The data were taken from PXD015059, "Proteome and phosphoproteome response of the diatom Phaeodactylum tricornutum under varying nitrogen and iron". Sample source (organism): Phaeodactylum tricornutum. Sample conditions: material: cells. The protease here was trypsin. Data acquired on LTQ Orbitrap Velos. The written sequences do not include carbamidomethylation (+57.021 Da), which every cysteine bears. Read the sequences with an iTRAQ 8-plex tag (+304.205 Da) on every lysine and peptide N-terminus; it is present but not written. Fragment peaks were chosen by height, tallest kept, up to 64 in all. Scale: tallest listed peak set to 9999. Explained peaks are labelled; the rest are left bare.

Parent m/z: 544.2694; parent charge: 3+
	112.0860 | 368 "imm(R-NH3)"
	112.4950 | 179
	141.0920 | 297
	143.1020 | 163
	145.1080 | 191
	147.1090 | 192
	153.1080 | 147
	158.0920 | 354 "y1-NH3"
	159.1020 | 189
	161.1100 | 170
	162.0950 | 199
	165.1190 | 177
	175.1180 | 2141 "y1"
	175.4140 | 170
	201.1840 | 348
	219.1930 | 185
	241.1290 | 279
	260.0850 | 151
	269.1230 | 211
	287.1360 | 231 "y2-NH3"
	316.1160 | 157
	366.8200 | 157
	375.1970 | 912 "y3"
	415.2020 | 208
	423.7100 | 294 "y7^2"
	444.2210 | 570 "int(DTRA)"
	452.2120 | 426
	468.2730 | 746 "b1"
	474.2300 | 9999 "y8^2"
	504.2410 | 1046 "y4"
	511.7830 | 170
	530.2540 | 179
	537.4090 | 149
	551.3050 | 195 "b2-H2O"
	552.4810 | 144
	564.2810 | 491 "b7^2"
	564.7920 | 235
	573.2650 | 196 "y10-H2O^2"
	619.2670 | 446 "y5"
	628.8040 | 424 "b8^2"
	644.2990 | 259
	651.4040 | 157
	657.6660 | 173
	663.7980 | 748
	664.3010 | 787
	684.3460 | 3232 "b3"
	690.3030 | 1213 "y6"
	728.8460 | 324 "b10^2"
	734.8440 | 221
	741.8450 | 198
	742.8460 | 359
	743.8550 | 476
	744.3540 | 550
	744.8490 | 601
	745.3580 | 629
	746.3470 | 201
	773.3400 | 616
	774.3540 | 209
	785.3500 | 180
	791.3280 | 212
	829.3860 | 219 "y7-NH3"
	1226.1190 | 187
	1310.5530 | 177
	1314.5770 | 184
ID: YTDTRADEAER
Conf.: very high, 99%
Could also be: -
Modifications: only the fixed ones
Explained intensity: 66%
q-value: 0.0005
Protein: Tr-type G domain-containing protein (PTTT1_LOCUS10887, A0A8J9X4D6)
Neutral mass: 1629.786 Da
Residues the ladder does not order: T2-D3, A9-E10